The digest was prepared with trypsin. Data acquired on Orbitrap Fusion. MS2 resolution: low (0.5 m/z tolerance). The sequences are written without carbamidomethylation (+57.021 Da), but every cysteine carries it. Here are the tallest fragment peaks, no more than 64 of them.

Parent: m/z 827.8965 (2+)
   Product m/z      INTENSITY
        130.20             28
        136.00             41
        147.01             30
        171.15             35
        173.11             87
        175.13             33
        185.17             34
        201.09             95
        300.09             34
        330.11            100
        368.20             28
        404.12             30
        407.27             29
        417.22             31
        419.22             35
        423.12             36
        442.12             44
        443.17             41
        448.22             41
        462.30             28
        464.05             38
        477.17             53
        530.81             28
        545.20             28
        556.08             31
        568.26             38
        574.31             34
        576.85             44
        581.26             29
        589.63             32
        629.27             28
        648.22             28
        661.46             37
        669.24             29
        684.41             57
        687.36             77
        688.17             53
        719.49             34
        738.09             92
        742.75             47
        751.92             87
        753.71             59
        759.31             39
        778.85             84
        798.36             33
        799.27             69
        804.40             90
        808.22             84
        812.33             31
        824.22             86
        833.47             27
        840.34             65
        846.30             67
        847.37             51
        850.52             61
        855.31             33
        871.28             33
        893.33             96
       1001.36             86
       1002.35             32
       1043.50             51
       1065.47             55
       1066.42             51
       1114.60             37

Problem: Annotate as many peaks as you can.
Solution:
mz,ion
147.01,y1
462.30,y4
687.36,y6
847.37,y7
1065.47,y9
201.09,b2
330.11,b3
477.17,b4
661.46,b6
130.20,y1-NH3
669.24,y6-H2O
173.11,a2
581.26,y10-H2O++ or y10-NH3++

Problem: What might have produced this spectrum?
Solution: SLEFIAM(ox)CPQSEVK
Assignment confidence: 99%

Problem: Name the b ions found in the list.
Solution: b2, b3, b4 and b6.

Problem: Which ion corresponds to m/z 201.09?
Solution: That's b2 at m/z 201.09, in other words the first 2 residues (SL), charge 1+.